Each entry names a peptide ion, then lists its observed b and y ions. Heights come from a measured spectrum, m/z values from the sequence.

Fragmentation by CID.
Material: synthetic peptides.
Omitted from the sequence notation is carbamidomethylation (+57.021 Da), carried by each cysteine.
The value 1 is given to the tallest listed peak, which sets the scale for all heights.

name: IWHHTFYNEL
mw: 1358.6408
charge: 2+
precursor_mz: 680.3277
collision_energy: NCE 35
masses: [261.145,300.171,338.172,375.187,411.706,437.230,462.217,493.238,530.746,538.251,550.259,574.288,614.780,623.786,675.336,685.319,786.367,822.405,923.426,985.468,1060.485,1099.511,1228.553,1246.564]
heights: [0.02,0.03,0.01,0.03,0.01,0.05,0.01,0.01,0.02,0.05,0.22,0.04,1.00,0.09,0.01,0.01,0.02,0.12,0.04,0.14,0.09,0.09,0.01,0.01]
annotation: ["y2","b2","b5++","y3","b6++","b3","y7++","b7++","y8++","y4","b8++","b4","b9++","y9++","b5","y5","y6","b6","y7","b7","y8","b8","b9","y9"]

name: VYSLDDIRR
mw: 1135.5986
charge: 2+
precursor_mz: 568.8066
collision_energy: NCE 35
masses: [175.119,263.139,280.169,331.220,337.683,350.171,394.225,437.741,444.304,463.255,481.751,519.272,559.331,578.282,674.358,693.309,787.442,806.393,874.474,962.494,1037.537]
heights: [0.08,0.08,0.11,0.01,0.02,0.06,0.04,0.18,0.25,0.02,0.02,0.16,1.00,0.02,0.06,0.05,0.03,0.01,0.05,0.16,0.01]
annotation: ["y1","b2","y4++","y2","y5++","b3","y6++","y7++","y3","b4","b8++","y8++","y4","b5","y5","b6","y6","b7","y7","b8","y8"]

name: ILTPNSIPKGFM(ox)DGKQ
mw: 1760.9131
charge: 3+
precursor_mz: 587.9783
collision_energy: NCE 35
masses: [224.114,227.175,275.171,297.631,328.223,332.193,371.165,399.676,425.276,447.220,463.724,482.795,539.319,568.792,584.840,594.255,612.308,626.351,658.358,669.330,715.871,717.856,739.435,741.324,744.382,768.380,798.345,808.429,824.922,926.440,964.583,1021.604,1023.493,1136.577,1168.672,1223.609,1430.735,1434.705]
heights: [0.01,0.07,0.01,0.01,0.08,0.02,0.01,0.01,0.01,0.01,0.01,0.01,0.01,0.01,0.01,0.01,0.02,0.01,0.01,0.06,0.01,0.59,0.01,0.01,0.01,1.00,0.01,0.03,0.08,0.01,0.01,0.01,0.01,0.01,0.01,0.01,0.01,0.01]
annotation: ["y4++","b2","y2","y5++","b3","y3","y6++","y7++","b4","y4","y8++","b9++","b5","y10++","b11++","y5","y11++","b6","b12++","y12++","b13++","y13++","b7","y6","b14++","y14++","y7","b15++","y15++","y8","b9","b10","y9","y10","b11","y11","b13","y13"]

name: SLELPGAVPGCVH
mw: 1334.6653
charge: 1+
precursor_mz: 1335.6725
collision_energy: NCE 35
masses: [415.176,443.250,472.197,569.250,597.324,668.318,668.361,739.356,767.430,796.377,864.483,893.430,921.504,1006.514,1081.535,1135.556,1180.603,1248.641]
heights: [0.01,0.01,0.01,1.00,0.03,0.11,0.11,0.07,0.09,0.06,0.01,0.56,0.01,0.21,0.08,0.04,0.18,0.01]
annotation: ["y3","b4","y4","y5","b6","y6","b7","y7","b8","y8","b9","y9","b10","y10","b11","y11","b12","y12"]